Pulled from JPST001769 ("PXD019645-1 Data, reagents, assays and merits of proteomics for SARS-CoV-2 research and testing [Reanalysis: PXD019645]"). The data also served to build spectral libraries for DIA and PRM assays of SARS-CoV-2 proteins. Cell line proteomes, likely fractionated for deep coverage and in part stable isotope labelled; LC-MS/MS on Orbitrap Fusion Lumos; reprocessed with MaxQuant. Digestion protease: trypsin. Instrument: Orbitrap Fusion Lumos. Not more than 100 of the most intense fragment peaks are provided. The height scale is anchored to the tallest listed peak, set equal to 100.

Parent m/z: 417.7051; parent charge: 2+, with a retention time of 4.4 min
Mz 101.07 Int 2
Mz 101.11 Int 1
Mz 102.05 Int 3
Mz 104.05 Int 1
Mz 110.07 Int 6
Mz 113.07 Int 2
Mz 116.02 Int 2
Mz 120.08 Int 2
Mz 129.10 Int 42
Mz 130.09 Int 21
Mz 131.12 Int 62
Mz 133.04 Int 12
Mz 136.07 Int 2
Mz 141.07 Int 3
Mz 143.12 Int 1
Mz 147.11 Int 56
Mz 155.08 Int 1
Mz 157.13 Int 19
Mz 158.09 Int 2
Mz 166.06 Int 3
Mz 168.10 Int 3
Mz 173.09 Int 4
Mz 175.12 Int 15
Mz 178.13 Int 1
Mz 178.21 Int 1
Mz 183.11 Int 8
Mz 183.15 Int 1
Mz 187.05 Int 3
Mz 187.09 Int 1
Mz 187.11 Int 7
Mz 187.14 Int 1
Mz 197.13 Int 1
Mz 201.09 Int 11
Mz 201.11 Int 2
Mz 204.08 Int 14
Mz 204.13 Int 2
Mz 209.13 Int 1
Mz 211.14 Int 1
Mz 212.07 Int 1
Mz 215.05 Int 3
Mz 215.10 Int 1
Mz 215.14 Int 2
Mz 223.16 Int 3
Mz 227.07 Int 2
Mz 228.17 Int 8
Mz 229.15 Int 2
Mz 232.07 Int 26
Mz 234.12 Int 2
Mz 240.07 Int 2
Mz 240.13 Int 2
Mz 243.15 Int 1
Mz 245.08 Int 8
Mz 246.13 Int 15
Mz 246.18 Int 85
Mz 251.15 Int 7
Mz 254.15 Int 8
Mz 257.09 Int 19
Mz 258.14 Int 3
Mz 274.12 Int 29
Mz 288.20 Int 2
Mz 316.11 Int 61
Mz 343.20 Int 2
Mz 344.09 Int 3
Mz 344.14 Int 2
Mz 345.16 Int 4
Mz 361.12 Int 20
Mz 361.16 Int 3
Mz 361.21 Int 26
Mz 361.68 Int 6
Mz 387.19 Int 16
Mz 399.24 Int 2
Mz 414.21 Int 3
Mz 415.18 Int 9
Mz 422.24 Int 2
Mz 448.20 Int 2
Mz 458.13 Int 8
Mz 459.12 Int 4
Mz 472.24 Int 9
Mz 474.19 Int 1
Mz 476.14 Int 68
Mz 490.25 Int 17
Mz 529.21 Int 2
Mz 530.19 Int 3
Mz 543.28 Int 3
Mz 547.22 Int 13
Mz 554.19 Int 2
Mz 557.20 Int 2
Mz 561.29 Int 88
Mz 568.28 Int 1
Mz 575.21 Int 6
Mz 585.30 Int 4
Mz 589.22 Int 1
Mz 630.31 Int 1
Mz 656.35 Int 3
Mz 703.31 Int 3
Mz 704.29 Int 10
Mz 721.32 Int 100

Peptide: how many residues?
Its length is 7 residues.

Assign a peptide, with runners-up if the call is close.
1. LC[+57.0215]AEDVK (high)

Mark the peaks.
ion	m/z
immonium K	101.11
immonium E	102.05
y1-H2O	129.10
y1-NH3	130.09
immonium C(cam)	133.04
y1	147.11
int(AE-CO)	173.09
int(DV-CO)	187.11
int(AE)	201.09
int(C[+57.0215]A-CO)	204.08
int(DV)	215.10
int(ED-H2O)	227.07
y2-H2O	228.17
y2-NH3	229.15
int(C[+57.0215]A)	232.07
int(ED)	245.08
a2	246.13
y2	246.18
b2	274.12
int(AED)	316.11
y3-H2O	343.20
int(EDV)	344.14
b3	345.16
int(C[+57.0215]AE)	361.12
y6^2	361.16
y3	361.21
int(AEDV)	415.18
y4-H2O	472.24
int(C[+57.0215]AED)	476.14
y4	490.25
y5-H2O	543.28
y5	561.29
b5	589.22
y6-H2O	703.31
y6-NH3	704.29
y6	721.32

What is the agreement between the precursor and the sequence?
The calculated m/z equals 417.7049; accordingly, the error equals +0.4 ppm.

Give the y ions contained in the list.
y1, y2, y3, y4, y5 and y6.

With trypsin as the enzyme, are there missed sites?
Zero missed sites.